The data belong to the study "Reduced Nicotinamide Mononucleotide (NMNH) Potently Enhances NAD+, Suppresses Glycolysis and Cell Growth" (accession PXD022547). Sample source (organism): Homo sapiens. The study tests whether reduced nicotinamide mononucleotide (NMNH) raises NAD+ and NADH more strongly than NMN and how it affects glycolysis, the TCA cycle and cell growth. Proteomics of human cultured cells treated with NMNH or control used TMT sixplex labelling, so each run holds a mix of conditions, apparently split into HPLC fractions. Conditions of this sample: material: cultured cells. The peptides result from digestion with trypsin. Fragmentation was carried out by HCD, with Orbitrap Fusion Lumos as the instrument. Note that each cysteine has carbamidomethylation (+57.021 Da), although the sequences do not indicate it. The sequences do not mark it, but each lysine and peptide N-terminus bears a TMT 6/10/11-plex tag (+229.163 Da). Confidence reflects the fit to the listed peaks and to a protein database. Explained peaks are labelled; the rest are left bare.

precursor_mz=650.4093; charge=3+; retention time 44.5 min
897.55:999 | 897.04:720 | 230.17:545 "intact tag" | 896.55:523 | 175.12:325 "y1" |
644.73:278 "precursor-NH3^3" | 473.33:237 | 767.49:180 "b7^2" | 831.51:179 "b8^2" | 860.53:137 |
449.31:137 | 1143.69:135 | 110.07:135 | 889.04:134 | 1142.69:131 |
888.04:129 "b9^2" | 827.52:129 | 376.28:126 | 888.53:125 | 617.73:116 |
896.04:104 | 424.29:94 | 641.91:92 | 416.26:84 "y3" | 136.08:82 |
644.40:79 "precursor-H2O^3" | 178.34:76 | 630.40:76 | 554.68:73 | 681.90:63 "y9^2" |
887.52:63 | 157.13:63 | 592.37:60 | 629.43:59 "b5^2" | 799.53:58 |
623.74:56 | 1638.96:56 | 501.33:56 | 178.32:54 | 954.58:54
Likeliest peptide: KALKEFEQLR
Assignment confidence: almost certain, 99%
Mods: only the fixed ones | Formula: C81[13C]12H156N19[15N]3O22 | Calculated mass: 1948.2078 Da | Intensity explained: 28% | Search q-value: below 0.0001 | Protein: U3 small nucleolar RNA-associated protein 14 homolog A (UTP14A, Q9BVJ6) | Protein positions: 263-272 | Organism: Homo sapiens